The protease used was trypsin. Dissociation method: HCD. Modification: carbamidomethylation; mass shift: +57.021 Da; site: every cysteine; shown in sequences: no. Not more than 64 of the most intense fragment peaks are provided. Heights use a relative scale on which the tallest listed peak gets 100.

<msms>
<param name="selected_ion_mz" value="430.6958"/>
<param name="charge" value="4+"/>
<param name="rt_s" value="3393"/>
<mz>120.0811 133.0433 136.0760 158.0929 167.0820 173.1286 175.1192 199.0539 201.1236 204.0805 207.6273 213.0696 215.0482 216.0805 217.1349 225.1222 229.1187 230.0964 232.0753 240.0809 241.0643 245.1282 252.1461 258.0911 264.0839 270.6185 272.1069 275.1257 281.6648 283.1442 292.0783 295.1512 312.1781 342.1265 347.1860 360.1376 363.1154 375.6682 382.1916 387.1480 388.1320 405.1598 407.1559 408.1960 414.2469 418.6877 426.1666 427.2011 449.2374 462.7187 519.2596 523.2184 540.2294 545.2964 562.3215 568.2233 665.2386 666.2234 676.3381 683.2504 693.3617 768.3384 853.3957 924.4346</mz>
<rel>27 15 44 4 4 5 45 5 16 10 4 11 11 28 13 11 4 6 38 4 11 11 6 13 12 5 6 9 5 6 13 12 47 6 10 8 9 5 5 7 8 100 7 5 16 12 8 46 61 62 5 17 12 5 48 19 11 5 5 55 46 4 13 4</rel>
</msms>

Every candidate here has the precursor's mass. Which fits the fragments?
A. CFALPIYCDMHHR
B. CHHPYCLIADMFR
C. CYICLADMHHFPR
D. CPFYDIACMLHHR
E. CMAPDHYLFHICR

CPFYDIACMLHHR, choice D. Matched b and y ions per candidate: 4 for A, 1 for B, 3 for C, 17 for D and 3 for E.

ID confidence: high
Ions assigned:
175.12 → y1
312.18 → y2
449.24 → y3
225.12 → y3++
562.32 → y4
281.66 → y4++
693.36 → y5
347.19 → y5++
853.40 → y6
427.20 → y6++
924.43 → y7
462.72 → y7++
519.26 → y8++
258.09 → b2
405.16 → b3
568.22 → b4
683.25 → b5
158.09 → y1-NH3
295.15 → y2-NH3
545.30 → y4-NH3
676.34 → y5-NH3
418.69 → y6-NH3++
240.08 → b2-H2O
387.15 → b3-H2O
665.24 → b5-H2O
133.04 → a1
230.10 → a2
540.23 → a4
201.12 → internal DI-CO
204.08 → internal AC-CO
217.13 → internal PF-CO
229.12 → internal DI
232.08 → internal AC
245.13 → internal PF
264.08 → internal CM-CO
275.13 → internal HH
292.08 → internal CM
363.12 → internal ACM
382.19 → internal MLH
426.17 → internal FYD
523.22 → internal PFYD
120.08 → imm(F)
136.08 → imm(Y)